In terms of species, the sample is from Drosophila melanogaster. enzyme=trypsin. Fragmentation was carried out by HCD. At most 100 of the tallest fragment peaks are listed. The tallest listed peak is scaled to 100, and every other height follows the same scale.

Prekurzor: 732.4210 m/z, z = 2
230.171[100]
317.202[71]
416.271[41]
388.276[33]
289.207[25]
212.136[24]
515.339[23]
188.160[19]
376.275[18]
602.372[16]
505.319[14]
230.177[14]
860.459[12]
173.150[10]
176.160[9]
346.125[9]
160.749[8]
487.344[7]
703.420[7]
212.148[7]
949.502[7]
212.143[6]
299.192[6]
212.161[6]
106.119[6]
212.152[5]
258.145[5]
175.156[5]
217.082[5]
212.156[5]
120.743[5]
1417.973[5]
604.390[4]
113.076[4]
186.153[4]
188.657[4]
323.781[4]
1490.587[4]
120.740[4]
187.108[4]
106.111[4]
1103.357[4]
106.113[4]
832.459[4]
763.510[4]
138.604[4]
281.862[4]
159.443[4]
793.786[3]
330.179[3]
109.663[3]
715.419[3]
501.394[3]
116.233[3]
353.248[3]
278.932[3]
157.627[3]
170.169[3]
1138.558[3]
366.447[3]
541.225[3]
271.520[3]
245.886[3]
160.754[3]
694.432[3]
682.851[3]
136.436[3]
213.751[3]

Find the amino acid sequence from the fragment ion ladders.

For the precursor at m/z 732.4210 in charge state 2+, the neutral mass is 1462.827 Da.

Starting from water plus a proton (19.018), the y series reads from the C-terminus:
y1 376.275: +357.257 = K(+229.16)
y2 505.319: +129.044 = E
y3 604.390: +99.071 = V
y 949.502: +345.112 = a stretch that the mass alone does not identify
Final y -> MH+: 514.33 = a stretch that the mass alone does not identify

Reading from the N-terminal end, the b series starts at a proton (1.007):
b1 317.202: +316.195 = S with the terminal +229.16
b2 416.271: +99.069 = V
b3 515.339: +99.068 = V
b4 602.372: +87.033 = S
b6 860.459: +258.087 = possibly E + E
From the last b ion to the whole peptide (MH+, less water): 585.37 = a stretch that the mass alone does not identify

The steps fix (+229.16)-SVVS(258.087 Da)VEK(+229.16), where a mass stands for residues that they leave open.

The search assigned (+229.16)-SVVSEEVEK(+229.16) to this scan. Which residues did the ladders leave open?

- EE: calculated 258.085, observed 258.087
Its calculated mass is 1462.828 Da, and the precursor gives 1462.827.

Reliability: 99%
Ion assignments:
376.275  y1
505.319  y2
604.390  y3
949.502  y6
317.202  b1
416.271  b2
515.339  b3
602.372  b4
860.459  b6
715.419  y4-H2O
289.207  a1
388.276  a2
487.344  a3
832.459  a6
187.108  int. VS
217.082  int. SE
346.125  int. SEE
230.171  cleaved tag